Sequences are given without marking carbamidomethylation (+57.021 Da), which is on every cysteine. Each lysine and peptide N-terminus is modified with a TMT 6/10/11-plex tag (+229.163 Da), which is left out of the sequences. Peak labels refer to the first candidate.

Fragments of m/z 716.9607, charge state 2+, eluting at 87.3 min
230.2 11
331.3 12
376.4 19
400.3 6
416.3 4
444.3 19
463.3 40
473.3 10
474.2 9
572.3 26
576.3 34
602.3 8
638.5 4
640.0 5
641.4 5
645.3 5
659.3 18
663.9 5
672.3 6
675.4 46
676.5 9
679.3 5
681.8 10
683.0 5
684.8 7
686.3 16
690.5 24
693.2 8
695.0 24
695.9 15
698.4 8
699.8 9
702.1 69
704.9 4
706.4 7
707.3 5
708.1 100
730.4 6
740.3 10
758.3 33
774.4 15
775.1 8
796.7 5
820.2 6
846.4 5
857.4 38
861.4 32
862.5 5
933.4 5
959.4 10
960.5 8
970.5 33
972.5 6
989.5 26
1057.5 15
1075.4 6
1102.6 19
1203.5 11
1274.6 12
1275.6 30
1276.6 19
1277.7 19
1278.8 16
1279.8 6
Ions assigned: 376.4 is y1 | 463.3 is y2 | 576.3 is y3 | 675.4 is y4 | 774.4 is y5 | 861.4 is y6 | 989.5 is y7 | 1102.6 is y8 | 331.3 is b1 | 444.3 is b2 | 572.3 is b3 | 659.3 is b4 | 758.3 is b5 | 857.4 is b6 | 970.5 is b7 | 1057.5 is b8 | 972.5 is y7-NH3 | 641.4 is b4-H2O | 740.3 is b5-H2O | 416.3 is a2 | 730.4 is a5 | 708.1 is prec-H2O++ | 676.5 is y4 iso1 | 862.5 is y6 iso1
ID: TLQSVVLSK
Conf.: very strong, 99%
Molecular formula: C59[13C]8H119N13[15N]2O18
Intensity explained: 56%
Cleavages seen: 8 of 8
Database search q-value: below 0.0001
Source protein: DNA mismatch repair protein Msh2 (Msh2, P43247)
Taxon: Mus musculus

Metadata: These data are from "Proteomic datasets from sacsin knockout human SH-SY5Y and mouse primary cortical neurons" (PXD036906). Source species: Mus musculus. Cleaved with trypsin. Dissociation method: CID. The fragment scans are low resolution (about ±0.5 m/z).